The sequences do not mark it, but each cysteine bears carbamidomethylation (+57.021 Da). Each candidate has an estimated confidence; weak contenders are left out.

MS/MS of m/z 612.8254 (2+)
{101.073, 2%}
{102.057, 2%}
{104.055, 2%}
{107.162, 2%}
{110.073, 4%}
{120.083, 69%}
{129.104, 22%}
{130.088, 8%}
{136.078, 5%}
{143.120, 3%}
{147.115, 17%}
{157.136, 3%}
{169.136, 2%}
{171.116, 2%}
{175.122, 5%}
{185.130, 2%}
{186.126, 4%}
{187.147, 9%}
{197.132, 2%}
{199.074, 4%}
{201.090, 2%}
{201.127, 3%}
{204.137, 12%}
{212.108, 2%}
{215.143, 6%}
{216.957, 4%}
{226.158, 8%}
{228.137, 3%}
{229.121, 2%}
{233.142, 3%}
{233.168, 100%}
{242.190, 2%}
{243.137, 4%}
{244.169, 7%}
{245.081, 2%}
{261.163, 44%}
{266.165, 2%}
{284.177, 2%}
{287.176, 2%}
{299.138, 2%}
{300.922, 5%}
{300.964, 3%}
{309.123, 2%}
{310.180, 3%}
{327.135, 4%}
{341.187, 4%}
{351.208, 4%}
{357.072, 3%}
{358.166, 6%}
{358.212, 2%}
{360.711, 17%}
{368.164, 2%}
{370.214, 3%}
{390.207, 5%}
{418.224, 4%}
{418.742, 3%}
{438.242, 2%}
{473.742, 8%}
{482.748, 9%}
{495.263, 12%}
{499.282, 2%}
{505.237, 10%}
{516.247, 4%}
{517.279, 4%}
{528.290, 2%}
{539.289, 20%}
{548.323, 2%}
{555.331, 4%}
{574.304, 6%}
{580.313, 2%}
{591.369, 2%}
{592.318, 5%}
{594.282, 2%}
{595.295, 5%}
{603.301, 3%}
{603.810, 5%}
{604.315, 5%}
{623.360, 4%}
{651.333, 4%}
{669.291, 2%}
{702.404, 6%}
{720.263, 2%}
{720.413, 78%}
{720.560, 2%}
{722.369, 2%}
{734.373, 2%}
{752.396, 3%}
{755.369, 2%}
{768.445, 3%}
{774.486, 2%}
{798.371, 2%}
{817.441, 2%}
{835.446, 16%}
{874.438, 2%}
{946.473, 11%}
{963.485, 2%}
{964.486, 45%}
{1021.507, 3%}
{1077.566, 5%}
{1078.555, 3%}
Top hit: FLEDPKGSFGK
Confidence in the match: 99%
Calculated mass: 1223.6186 Da
Precursor mass error: +14.4 ppm
Source protein: Glycine betaine ABC transporter substrate-binding protein (RAK27_16960, A0AAW9K3H3)
Residues: 110-120
Protein's organism: Carnobacterium maltaromaticum
Order not shown by the fragments: none
Ions assigned:
a2	233.168
y7	720.413
immonium F	120.083
y9	964.486
b2	261.163
y1-18	129.104
y10^2	539.289
y1	147.115
y7^2	360.711
y8	835.446
y5	495.263
y2	204.137
y9-18	946.473
b4	505.237
y9^2	482.748
y9-18^2	473.742
y1-17	130.088
int. PK	226.158
int. LE-28	215.143
y7-18	702.404
int. LED	358.166
int. PKGSFG	574.304
b3	390.207
parent-17^2	604.315
y10	1077.566
y3	351.208
int. DPK	341.187
int. LE	243.137
y6	623.360
y2-18	186.126
y8^2	418.224
b9	1021.507
int. PKGS	370.214
b8	874.438
y4	438.242
immonium E	102.057
int. ED	245.081

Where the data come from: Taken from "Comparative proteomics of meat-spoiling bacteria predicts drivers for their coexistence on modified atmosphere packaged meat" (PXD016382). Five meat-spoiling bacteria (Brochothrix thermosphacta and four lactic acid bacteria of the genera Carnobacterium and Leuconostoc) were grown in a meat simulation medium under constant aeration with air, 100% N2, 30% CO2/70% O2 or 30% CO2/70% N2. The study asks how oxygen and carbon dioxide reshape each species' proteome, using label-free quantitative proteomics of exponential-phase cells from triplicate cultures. Experimental condition: material: bacterial cells; medium: meat simulation medium; time: exponential growth phase. Peptides were produced with trypsin as the protease. These are HCD spectra acquired on Q Exactive HF-X.